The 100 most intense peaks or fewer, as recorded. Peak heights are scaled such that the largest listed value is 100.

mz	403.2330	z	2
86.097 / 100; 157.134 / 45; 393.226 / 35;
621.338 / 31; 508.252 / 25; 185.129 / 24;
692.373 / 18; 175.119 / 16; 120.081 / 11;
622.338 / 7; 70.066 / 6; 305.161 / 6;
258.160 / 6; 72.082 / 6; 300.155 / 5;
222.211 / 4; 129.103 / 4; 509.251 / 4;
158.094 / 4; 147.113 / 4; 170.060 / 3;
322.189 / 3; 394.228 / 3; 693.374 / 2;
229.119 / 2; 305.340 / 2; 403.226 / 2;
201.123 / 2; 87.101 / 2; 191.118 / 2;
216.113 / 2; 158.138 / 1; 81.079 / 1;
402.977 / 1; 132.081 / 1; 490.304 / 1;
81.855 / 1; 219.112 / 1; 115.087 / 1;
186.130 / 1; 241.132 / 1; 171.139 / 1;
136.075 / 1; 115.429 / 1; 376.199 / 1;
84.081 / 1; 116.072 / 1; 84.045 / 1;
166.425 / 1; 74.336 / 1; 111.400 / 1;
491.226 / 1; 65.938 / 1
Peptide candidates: {"LALDAFR": "99%"}
Modified residues: none
Elemental formula: C37H60N10O10
Explained intensity: 85%
Source protein: cysteine--tRNA ligase (BJF96_g6768, A0A2J8CUM2)
Position in protein: 104-110
Organism: Verticillium dahliae
Measured neutral mass: 804.451 Da
Interpreted peaks: 86.097 [L/I immonium]; 87.101 [L/I immonium 13C]; 120.081 [F immonium]; 157.134 [a2+]; 158.094 [y1-NH3+]; 158.138 [a2+ 13C]; 175.119 [y1+]; 185.129 [b2+]; 191.118 [internal AF-CO]; 201.123 [internal LD-CO]; 219.112 [internal AF]; 229.119 [internal LD]; 300.155 [internal ALD]; 305.161 [y2-NH3+]; 322.189 [y2+]; 376.199 [y3-NH3+]; 393.226 [y3+]; 394.228 [y3+ 13C]; 491.226 [y4-NH3+]; 508.252 [y4+]; 509.251 [y4+ 13C]; 621.338 [y5+]; 622.338 [y5+ 13C]; 692.373 [y6+]; 693.374 [y6+ 13C]

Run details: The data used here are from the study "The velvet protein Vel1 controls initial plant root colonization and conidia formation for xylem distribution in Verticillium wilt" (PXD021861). Sample species: Verticillium dahliae JR2. The sample: strain: JR2; material: vegetative mycelium; medium: potato dextrose medium; time: 72 h growth; extract: GFP-Trap affinity pull-down eluate. Proteolysis was carried out with trypsin. The instrument in this experiment was Q Exactive HF; ions were fragmented by HCD.